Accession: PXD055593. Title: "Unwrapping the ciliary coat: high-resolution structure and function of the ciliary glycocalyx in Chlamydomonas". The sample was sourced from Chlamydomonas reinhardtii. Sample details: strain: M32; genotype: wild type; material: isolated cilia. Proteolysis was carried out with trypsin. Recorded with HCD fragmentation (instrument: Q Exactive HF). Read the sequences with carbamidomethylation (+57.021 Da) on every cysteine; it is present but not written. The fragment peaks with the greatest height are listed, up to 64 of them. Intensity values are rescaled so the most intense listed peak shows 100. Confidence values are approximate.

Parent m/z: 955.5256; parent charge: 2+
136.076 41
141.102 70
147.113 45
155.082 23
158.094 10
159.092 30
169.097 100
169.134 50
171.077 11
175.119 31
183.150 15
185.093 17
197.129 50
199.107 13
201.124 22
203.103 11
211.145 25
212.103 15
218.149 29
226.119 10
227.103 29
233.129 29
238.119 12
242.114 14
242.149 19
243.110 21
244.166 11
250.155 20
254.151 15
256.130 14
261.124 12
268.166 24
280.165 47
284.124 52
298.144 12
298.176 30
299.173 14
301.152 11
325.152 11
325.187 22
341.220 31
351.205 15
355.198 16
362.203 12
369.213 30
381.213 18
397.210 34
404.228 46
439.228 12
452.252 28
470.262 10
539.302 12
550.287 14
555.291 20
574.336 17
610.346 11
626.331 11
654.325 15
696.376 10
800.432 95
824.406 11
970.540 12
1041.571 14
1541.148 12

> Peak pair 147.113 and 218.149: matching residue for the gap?
The residue mass of alanine (A) is 71.037, which matches the gap of 71.036.

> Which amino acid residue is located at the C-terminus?
It is lysine (K).

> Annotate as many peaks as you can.
y1 +K (147.11); y2 +A (218.15); y3 +W (404.23); y5 +GL (574.34); y7 +PE (800.43); y9 +GL (970.54); y10 +A (1041.57); b2 +AP (169.10); b3 +V (268.17); b4 +T (369.21); b5 +T (470.26); y2-NH3 (201.12); b3-H2O (250.16); b4-H2O (351.21); b5-H2O (452.25); a2 (141.10); a4 (341.22); internal AGL (242.15); internal PVT-H2O (280.17); internal PEG (284.12); internal PVT (298.18); internal GLPE (397.21); internal PEGLWA (654.33); immonium W (159.09)

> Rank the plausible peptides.
1. APVTTASIQAGLPEGLWAK, very strong

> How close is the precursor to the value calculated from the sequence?
Referenced to the computed m/z of 955.5227, the error is +3.0 ppm.

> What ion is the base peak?
The annotation at m/z 169.097 is b2, which stands for the first 2 residues (AP), charge 1+.